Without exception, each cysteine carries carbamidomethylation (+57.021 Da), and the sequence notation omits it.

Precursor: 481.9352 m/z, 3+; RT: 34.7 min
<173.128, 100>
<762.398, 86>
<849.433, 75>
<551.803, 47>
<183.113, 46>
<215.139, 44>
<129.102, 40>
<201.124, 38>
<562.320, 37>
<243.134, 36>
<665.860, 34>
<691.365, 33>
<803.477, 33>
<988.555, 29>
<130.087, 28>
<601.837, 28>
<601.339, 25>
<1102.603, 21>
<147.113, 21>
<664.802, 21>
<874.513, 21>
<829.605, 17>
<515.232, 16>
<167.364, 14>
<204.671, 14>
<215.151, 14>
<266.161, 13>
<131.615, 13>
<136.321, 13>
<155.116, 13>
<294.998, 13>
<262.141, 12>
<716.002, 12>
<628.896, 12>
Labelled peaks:
y1-18	129.10
y1-17	130.09
y1	147.11
a2	215.14
b2	243.13
y10^2+	551.80
y11^2+	601.34
y11^2+ M+1	601.84
y12^2+	665.86
y7	803.48
y8	874.51
y9	988.56
y10	1102.60
Best hit: IEVNNATARVQTK - 0.99
Modifications: none
Elemental formula: C60H106N20O21
Precursor mass error: -0.3 ppm
Bonds covered: 7 of 12
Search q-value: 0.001
Precursor neutral mass: 1442.784 Da
Stretches of unproven order: T7-T12

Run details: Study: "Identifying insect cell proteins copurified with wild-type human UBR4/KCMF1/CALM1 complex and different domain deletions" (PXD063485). The sample was taken from Trichoplusia ni. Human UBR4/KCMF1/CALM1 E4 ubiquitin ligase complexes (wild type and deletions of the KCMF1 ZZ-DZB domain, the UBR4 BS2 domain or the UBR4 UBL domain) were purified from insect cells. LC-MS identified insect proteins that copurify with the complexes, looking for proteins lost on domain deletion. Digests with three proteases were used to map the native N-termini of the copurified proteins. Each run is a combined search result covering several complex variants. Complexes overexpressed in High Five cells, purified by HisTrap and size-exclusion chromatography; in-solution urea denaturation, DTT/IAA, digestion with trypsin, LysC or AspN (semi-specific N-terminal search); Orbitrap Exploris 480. Proteins were digested with trypsin. Fragment spectra were generated by HCD and measured on Orbitrap Exploris 480.